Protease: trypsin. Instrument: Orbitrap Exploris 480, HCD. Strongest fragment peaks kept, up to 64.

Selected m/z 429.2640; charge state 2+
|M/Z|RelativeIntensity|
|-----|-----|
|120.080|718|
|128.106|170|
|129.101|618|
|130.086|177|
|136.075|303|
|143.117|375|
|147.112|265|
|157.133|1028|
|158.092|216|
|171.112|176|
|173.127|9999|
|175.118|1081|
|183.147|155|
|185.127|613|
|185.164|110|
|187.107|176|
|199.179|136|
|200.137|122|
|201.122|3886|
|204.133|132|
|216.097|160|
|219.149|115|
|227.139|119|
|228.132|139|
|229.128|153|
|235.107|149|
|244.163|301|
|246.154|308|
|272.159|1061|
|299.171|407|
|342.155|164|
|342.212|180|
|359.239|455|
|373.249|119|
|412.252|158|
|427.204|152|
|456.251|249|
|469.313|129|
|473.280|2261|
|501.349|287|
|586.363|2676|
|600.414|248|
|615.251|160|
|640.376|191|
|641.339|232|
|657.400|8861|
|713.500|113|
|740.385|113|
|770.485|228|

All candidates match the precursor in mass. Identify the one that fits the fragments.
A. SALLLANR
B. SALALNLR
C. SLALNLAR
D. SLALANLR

SLALNLAR, listed as C. Matched fragment ions of the b and y series: 5 for A, 4 for B, 9 for C and 7 for D.

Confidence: high, 99%
Marked peaks:
- 173.13: a2
- 657.40: y6
- 201.12: b2
- 586.36: y5
- 473.28: y4
- 175.12: y1
- 272.16: b3
- 157.13: internal LA-CO
- 185.13: internal LA
- 359.24: y3
- 299.17: internal ALN
- 246.15: y2
- 244.16: a3
- 456.25: y4-NH3
- 770.49: y7
- 158.09: y1-NH3
- 640.38: y6-NH3
- 342.21: y3-NH3
- 412.25: internal LALN
- 229.13: y2-NH3
- 228.13: internal LN
- 200.14: internal LN-CO